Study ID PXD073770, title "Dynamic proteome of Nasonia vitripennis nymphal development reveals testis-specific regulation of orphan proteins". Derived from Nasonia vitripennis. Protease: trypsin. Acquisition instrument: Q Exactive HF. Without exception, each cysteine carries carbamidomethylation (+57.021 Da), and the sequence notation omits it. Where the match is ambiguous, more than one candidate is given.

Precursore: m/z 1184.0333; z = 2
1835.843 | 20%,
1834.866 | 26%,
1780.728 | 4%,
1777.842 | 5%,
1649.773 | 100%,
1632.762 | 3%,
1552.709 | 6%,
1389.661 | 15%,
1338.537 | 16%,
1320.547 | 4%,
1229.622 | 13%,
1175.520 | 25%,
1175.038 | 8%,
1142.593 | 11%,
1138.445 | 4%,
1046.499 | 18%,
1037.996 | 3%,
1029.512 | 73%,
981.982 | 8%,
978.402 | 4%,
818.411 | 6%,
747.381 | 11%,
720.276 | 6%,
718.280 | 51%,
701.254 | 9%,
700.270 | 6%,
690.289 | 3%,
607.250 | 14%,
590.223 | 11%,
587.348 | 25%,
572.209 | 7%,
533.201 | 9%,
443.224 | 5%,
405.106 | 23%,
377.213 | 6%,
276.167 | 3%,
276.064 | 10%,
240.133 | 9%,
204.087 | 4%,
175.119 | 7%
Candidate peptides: {"CDEKGQPYCSLPNACPLTTR": "99%"}
Mass error: +2.8 ppm
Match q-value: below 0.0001
From protein: Chitin-binding type-2 domain-containing protein (100122740, A0A7M7HDI1)
Location: 486-505
Species: Nasonia vitripennis
Neutral mass: 2366.052 Da
Fragment annotation: 175.119 -> y1, 276.064 -> b2, 276.167 -> y2, 377.213 -> y3, 405.106 -> b3, 443.224 -> internal EKGQ, 533.201 -> b4, 572.209 -> b5-H2O, 587.348 -> y5, 590.223 -> b5, 690.289 -> a6, 700.270 -> b6-H2O, 701.254 -> b6-NH3, 718.280 -> b6, 747.381 -> y6, 818.411 -> y7, 978.402 -> b8, 981.982 -> y17++, 1029.512 -> y9, 1037.996 -> y18-NH3++, 1046.499 -> y18++, 1142.593 -> y10, 1175.038 -> prec-H2O++, 1175.520 -> prec-NH3++, 1229.622 -> y11, 1320.547 -> b11-H2O, 1338.537 -> b11, 1389.661 -> y12, 1552.709 -> y13, 1632.762 -> y14-NH3, 1649.773 -> y14, 1777.842 -> y15, 1780.728 -> b15, 1834.866 -> y16